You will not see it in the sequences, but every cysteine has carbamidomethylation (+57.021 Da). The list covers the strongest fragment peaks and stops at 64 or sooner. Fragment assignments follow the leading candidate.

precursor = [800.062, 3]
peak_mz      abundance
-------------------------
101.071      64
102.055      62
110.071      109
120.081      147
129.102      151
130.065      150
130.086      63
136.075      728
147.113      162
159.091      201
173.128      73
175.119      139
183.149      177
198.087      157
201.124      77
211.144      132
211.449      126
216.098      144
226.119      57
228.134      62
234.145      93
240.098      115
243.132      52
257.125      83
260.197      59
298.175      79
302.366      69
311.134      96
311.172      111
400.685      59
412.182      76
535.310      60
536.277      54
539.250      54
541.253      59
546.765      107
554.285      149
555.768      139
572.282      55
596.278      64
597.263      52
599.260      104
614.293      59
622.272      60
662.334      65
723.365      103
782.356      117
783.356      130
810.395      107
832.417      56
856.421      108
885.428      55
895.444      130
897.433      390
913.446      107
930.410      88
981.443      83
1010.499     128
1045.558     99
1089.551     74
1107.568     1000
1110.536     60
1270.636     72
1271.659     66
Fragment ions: 147.113 y(1)+, 234.145 y(2)+, 535.310 y(5)+, 723.365 y(7)+, 810.395 y(8)+, 897.433 y(9)+, 1010.499 y(10)+, 1107.568 y(11)+, 554.285 y(11)++, 1270.636 y(12)+, 257.125 b(2)+, 614.293 b(6)+, 913.446 b(8)+, 129.102 y(1)-H2O+, 130.086 y(1)-NH3+, 1089.551 y(11)-H2O+, 240.098 b(2)-NH3+, 311.134 b(3)-NH3+, 412.182 b(4)-NH3+, 539.250 b(5)-H2O+, 596.278 b(6)-H2O+, 597.263 b(6)-NH3+, 782.356 b(7)-H2O+, 783.356 b(7)-NH3+, 895.444 b(8)-H2O+, 1110.536 b(10)-H2O+, 101.071 a(1)+, 173.128 int LS-CO, 183.149 int PL-CO, 198.087 int NT-H2O, 201.124 int LS, 211.144 int PL, 216.098 int NT, 228.134 int IN, 298.175 int PLS, 136.075 imm Y, 159.091 imm W, 1271.659 y(12)+ iso1
Ranking:
* QQATQGWINTYPLSSGMSTISK (prob. 99%)
Calculated monoisotopic mass: 2397.1635 Da
Residues the ladder does not order: A3-G6, W7-I8, N9-T10, G16-M17, S18-I20

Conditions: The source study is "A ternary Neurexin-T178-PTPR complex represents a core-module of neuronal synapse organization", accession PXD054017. The study covers Mus musculus and Rattus norvegicus. Experimental condition: material: brain membrane fraction; treatment: none (input membranes); method: Q Exactive HF-X, HCD top25. Peptides were produced with trypsin as the protease. Precursors were fragmented using HCD.